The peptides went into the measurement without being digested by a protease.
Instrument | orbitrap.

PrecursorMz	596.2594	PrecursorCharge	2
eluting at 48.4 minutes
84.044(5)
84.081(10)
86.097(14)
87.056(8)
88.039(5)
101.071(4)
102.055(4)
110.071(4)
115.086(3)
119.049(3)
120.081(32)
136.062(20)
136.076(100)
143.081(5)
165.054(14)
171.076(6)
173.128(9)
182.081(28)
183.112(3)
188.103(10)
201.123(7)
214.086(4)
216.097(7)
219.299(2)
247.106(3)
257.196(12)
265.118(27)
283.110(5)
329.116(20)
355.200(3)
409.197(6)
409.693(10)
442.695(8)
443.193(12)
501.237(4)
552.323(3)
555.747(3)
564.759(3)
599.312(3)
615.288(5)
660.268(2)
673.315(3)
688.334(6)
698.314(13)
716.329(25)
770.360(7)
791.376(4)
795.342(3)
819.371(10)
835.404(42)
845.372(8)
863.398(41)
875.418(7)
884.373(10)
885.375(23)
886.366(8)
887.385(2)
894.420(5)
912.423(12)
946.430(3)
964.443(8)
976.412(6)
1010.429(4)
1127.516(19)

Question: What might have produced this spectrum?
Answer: NTERNTFM[Oxidation]Y (99%)

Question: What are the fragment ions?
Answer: 84.044 E-H2O immonium, 87.056 a1+, 102.055 E immonium, 120.081 F immonium, 136.076 Y immonium, 182.081 y1+, 188.103 a2+, 216.097 b2+, 265.118 y2-CH4SO+, 329.116 y2+, 501.237 b4+, 615.288 b5+, 688.334 a6+, 698.314 b6-H2O+, 716.329 b6+, 835.404 a7+, 863.398 b7+, 912.423 y7-CH4SO+, 946.430 b8-CH4SO+, 976.412 y7+, 1010.429 b8+

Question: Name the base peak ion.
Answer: What appears at m/z 136.076 is Y immonium, namely the immonium ion of tyrosine.

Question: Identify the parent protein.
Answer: Usherin (USH2A, O75445), residues 4217 to 4225.